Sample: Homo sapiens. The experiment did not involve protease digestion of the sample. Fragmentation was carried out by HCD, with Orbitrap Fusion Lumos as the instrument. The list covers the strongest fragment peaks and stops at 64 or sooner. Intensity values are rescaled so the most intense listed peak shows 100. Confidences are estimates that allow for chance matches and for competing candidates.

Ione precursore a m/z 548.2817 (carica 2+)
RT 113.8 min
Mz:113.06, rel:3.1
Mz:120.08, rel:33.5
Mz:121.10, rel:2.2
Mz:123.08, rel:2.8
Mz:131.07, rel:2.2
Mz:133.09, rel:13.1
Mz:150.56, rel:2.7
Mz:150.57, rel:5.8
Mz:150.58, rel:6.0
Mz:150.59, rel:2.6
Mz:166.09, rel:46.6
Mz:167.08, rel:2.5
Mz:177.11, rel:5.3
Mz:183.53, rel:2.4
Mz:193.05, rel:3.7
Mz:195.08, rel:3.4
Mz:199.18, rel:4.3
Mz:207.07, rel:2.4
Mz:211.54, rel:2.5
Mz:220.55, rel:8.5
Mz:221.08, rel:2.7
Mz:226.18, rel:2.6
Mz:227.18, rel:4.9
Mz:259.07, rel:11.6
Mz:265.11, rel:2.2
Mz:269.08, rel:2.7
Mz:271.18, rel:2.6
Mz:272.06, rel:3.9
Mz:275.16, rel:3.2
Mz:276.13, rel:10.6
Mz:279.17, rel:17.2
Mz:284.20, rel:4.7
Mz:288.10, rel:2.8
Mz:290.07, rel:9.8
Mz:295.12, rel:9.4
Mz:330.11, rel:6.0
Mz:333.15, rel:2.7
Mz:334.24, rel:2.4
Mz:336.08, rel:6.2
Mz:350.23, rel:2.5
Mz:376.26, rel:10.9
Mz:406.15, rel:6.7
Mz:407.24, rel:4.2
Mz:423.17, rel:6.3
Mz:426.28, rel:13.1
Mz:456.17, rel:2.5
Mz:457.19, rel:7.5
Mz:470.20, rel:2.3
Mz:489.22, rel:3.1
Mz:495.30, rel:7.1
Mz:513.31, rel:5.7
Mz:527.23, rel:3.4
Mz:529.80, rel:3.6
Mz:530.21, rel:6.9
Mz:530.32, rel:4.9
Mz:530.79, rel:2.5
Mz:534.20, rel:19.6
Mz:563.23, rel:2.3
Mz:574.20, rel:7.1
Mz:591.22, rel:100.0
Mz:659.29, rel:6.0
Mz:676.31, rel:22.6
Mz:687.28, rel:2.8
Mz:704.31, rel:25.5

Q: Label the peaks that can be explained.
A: 120.08 = immonium F, 166.09 = y1+, 195.08 = b2-CH4SO+, 199.18 = internal II-CO, 227.18 = internal II, 259.07 = b2+, 276.13 = internal FQ, 279.17 = y2+, 284.20 = internal GII, 333.15 = internal FQG, 406.15 = b3+, 423.17 = internal M(ox)FQ, 470.20 = b4-CH4SO+, 527.23 = b5-CH4SO+, 534.20 = b4+, 563.23 = a5+, 574.20 = b5-NH3+, 591.22 = b5+, 676.31 = a6+, 687.28 = b6-NH3+, 704.31 = b6+

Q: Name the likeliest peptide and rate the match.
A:
  (pyro)-QM(ox)FQGIILF	99%

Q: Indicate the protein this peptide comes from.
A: Signal peptidase complex subunit 1 (SPCS1, Q9Y6A9), residues 89 to 97.